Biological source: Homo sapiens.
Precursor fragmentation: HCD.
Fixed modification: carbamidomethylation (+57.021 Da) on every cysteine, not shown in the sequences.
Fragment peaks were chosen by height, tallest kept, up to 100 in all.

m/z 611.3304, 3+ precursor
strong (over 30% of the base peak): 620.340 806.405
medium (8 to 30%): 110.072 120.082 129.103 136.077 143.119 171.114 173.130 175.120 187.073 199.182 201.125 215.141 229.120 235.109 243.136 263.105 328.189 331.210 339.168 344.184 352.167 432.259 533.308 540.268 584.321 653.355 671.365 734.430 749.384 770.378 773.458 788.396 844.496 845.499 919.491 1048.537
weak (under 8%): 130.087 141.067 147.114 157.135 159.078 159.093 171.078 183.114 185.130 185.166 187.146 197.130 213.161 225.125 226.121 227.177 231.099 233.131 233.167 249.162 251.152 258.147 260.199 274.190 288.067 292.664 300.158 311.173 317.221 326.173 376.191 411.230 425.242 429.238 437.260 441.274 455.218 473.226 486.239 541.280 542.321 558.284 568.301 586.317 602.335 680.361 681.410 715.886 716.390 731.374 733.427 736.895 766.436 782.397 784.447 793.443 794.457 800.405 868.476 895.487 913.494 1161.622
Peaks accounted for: 806.405: y_8 | 620.340: y_6 | 919.491: y_9 | 749.384: y_7 | 432.259: y_4 | 533.308: y_5 | 175.120: y_1 | 328.189: b_3 | 229.120: b_2 | 671.365: b_6 | 331.210: y_3 | 243.136: int(EL) | 201.125: a_2 | 215.141: int(LT) | 788.396: y_8-H2O | 653.355: b_6-H2O | 171.114: int(LG) | 143.119: int(LG-CO) | 187.073: int(GE) | 344.184: int(LTE) | 1048.537: y_10 | 913.494: b_8 | 197.130: int(LT-H2O) | 231.099: int(TE) | 473.226: int(TELE) | 300.158: int(ELG) | 784.447: b_7 | 326.173: int(LTE-H2O) | 602.335: y_6-H2O | 213.161: int(VL) | 185.166: int(VL-CO) | 159.078: int(TG) | 895.487: b_8-H2O | 766.436: b_7-H2O | 441.274: b_4 | 225.125: int(EL-H2O) | 141.067: int(TG-H2O) | 731.374: y_7-H2O | 542.321: b_5 | 1161.622: y_11 | 258.147: int(TGV) | 187.146: int(LT-CO) | 429.238: int(DVLT) | 274.190: y_2
Plausible peptides: {"IDVLTELELGESTTGVR": "99%"}
Modified residues: none
Calculated monoisotopic mass: 1830.9575 Da
Precursor error: +6.5 ppm
Explained intensity: 59%
Backbone bonds with an ion: 15 of 16
Source protein: Protein kinase C-binding protein NELL2 (NELL2, Q99435)
Protein's organism: Homo sapiens